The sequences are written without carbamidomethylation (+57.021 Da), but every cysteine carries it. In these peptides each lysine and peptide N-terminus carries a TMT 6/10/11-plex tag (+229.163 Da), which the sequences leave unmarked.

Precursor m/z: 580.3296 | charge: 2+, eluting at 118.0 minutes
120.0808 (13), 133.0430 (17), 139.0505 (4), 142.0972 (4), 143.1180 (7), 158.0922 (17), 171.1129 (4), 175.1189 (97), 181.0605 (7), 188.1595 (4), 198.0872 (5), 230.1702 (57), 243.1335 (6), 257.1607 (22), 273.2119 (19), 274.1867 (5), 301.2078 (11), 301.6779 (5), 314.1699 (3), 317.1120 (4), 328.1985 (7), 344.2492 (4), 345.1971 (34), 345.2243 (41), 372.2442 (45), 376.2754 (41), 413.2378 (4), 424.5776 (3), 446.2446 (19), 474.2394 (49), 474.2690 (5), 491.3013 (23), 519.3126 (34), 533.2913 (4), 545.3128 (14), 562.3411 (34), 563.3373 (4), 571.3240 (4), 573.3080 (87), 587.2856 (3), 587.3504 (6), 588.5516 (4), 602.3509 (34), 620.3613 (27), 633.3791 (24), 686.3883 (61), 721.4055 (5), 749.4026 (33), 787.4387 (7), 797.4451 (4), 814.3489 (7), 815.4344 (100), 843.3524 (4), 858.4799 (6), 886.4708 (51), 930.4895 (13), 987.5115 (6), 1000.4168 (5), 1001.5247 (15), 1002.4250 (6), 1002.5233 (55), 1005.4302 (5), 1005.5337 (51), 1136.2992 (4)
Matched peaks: [(175.1189, "y_1 +R"), (274.1867, "y_2 +V"), (345.2243, "y_3 +A"), (474.2690, "y_4 +E"), (587.3504, "y_5 +I"), (345.1971, "b_1 +D"), (474.2394, "b_2 +E"), (573.3080, "b_3 +V"), (686.3883, "b_4 +I"), (815.4344, "b_5 +E"), (886.4708, "b_6 +A"), (158.0922, "y_1-17"), (257.1607, "y_2-17"), (328.1985, "y_3-17"), (797.4451, "y_7-18"), (446.2446, "a_2"), (545.3128, "a_3"), (787.4387, "a_5"), (858.4799, "a_6"), (571.3240, "precursor-18(2+)"), (143.1180, "int(AV-28)"), (171.1129, "int(AV)"), (243.1335, "int(IE)"), (314.1699, "int(IEA)"), (413.2378, "int(VIEA)"), (230.1702, "whole tag")]
First choice: DEVIEAVR (0.99)
PTMs: only the fixed ones; Calculated mass: 1158.6447 Da; Mass error: -0.1 ppm; Matched intensity: 55%; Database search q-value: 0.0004; Protein match: Collagen alpha-1(XIV) chain (COL14A1, Q05707); Protein positions: 219-226; Organism: Homo sapiens; Precursor neutral mass: 1158.645 Da; Order not fixed by the main ion series: none

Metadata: The sample under study is from Homo sapiens. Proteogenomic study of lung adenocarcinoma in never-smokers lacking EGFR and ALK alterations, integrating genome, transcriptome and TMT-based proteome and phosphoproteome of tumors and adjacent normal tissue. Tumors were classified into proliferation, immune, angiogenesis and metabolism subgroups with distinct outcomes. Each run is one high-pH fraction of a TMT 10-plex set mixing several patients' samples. Recorded for this sample: material: lung tissue; clinical group: never-smoker lung adenocarcinoma without EGFR or ALK alteration; extract: tryptic peptides, high-pH reversed-phase fraction, global proteome; fraction: 11. The peptides result from digestion with trypsin. Data were collected with HCD fragmentation on Q Exactive.